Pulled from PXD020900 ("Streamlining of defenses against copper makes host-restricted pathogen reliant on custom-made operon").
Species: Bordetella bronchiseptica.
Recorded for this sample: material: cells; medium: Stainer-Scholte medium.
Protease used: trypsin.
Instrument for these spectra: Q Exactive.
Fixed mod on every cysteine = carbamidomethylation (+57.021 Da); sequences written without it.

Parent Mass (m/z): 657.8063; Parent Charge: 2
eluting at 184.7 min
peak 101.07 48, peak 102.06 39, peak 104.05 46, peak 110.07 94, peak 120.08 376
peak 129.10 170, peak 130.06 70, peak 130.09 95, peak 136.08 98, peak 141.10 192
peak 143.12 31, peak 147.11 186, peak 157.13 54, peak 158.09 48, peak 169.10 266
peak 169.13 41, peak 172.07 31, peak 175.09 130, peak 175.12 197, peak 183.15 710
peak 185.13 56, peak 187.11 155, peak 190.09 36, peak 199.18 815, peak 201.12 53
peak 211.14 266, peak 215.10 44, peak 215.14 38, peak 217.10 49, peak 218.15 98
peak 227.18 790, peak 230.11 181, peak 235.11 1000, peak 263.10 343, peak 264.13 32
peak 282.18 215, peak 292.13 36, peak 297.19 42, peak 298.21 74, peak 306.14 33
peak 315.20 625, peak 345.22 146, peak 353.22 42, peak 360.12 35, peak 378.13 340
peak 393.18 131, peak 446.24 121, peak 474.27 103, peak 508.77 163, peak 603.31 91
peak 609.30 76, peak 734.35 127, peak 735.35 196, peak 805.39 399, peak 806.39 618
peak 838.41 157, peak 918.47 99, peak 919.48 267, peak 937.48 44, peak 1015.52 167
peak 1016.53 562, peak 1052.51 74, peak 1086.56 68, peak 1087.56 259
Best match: DFDVTQYMPAK (99%)
Theoretical neutral mass: 1313.5962 Da
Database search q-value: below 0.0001
Protein: 3-oxoacyl-[acyl-carrier-protein] synthase 2 (fabF, A0ABR4RK43)
Protein positions: 55-65
Species: Bordetella bronchiseptica
Precursor neutral mass: 1313.598 Da
Stretches of unproven order: D1-F2, T5-Q6
Identified fragments:
- y_1, 147.11
- y_2, 218.15
- y_3, 315.20
- y_4, 446.24
- y_5, 609.30
- y_7, 838.41
- y_8, 937.48
- y_9, 1052.51
- b_2, 263.10
- b_3, 378.13
- y_1-H2O, 129.10
- y_1-NH3, 130.09
- y_2-NH3, 201.12
- y_3-H2O, 297.19
- y_8-H2O, 919.48
- b_3-H2O, 360.12
- a_2, 235.11
- internal-TQY, 393.18
- imm(Q), 101.07
- imm(M), 104.05
- imm(F), 120.08
- imm(Y), 136.08
Another precursor seems to contribute: LLAPIAMEEGLR, 2+, precursor 656.87. Ions: y_1 175.12, b_2 227.18, b_3 298.21, y_3 345.22, y_4 474.27, y_5 603.31, y_6 734.35, y_7 805.39, y_8 918.47, y_9 1015.52, y_10 1086.56